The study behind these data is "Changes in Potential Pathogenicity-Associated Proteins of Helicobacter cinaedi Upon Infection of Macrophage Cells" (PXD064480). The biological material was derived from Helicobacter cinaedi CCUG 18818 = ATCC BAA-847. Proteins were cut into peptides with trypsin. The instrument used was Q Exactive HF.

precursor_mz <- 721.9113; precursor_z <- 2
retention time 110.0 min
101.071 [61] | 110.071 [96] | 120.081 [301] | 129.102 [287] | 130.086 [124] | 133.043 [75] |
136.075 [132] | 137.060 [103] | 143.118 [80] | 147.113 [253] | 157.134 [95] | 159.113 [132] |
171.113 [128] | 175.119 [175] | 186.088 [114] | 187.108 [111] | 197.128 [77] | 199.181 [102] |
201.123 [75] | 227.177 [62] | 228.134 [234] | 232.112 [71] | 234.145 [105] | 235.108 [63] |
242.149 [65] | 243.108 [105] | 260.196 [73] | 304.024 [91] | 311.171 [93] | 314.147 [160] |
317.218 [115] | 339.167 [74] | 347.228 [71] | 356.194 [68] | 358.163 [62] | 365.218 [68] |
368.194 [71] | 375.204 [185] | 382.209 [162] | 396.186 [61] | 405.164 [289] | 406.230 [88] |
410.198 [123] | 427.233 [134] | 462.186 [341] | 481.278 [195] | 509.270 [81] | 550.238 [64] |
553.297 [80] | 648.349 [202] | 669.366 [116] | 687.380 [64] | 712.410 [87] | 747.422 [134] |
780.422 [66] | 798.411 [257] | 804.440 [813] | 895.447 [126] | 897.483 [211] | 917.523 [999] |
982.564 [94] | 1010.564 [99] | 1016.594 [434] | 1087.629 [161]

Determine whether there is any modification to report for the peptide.
No.

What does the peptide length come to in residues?
Its length is 15 residues.

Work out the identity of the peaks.
175.119 y1; 648.349 y6; 747.422 y7; 804.440 y8; 917.523 y9; 1016.594 y10; 1087.629 y11; 171.113 b2; 242.149 b3; 356.194 b4; 427.233 b5; 339.167 b4-17; 509.270 b6-17; 143.118 a2; 243.108 internal GAN; 314.147 internal GANA

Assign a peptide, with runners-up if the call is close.
1) LGANAVLGVSMAIAR (confidence 99%)
Looks chimeric with: LLNRGDEVLC[+57.0215]VDNLFTGTK (3+, m/z 722.04): 147.113 y1; 227.177 b2; 406.230 y4; 553.297 y5; 669.366 b6; 780.422 y7; 798.411 b7; 895.447 y8; 897.483 b8; 1010.564 b9